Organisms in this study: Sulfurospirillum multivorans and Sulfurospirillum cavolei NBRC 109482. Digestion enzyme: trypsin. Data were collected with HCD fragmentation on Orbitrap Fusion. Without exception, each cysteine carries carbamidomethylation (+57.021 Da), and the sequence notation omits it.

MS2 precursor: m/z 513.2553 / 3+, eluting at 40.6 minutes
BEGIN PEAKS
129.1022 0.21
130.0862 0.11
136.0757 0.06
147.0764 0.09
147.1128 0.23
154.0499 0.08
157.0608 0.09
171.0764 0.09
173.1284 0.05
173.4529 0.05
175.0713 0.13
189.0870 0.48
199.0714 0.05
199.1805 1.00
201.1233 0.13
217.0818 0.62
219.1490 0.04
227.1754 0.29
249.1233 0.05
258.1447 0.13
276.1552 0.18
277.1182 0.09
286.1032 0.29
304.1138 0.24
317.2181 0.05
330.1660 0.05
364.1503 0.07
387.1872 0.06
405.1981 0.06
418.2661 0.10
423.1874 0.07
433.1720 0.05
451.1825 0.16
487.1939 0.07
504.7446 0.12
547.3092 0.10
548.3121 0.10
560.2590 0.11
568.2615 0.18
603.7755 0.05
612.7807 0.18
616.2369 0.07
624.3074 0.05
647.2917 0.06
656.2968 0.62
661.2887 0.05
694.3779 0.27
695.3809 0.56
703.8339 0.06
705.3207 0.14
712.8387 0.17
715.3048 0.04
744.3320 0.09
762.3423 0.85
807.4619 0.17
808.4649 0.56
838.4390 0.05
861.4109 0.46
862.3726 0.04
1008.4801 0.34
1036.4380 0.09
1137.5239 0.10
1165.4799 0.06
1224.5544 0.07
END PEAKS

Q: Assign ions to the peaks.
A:
y1 +K	147.1128
y2 +E	276.1552
y3 +E	405.1981
y4 +Y	568.2615
y5 +H	705.3207
y6 +G	762.3423
y7 +V	861.4109
y8 +F	1008.4801
y8^2+	504.7446
y9 +E	1137.5239
y10 +S	1224.5544
y10^2+	612.7807
y11^2+ +S	656.2968
y12^2+ +L	712.8387
b2 +IL	227.1754
y1-18	129.1022
y1-17	130.0862
y2-18	258.1447
y3-18	387.1872
y6-18	744.3320
y9-18^2+	560.2590
y10-18^2+	603.7755
y11-18^2+	647.2917
y12-18^2+	703.8339
a2	199.1805
internal SS-28	147.0764
internal SS-18	157.0608
internal LS-28	173.1284
internal SS	175.0713
internal LS	201.1233
internal EF-28	249.1233
internal EF	277.1182
internal SSE-18	286.1032
internal SSE	304.1138
internal SEF	364.1503
internal SSEF	451.1825
internal GHYE	487.1939
immonium Y	136.0757

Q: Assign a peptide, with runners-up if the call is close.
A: ILSSEFVGHYEEK
Confidence in the match: secure
Another precursor seems to contribute: SEIFETGIK/2 at m/z 512.27, with b2 217.0818, y3 317.2181, b3 330.1660, y4 418.2661, y5 547.3092, y6 694.3779, y7 807.4619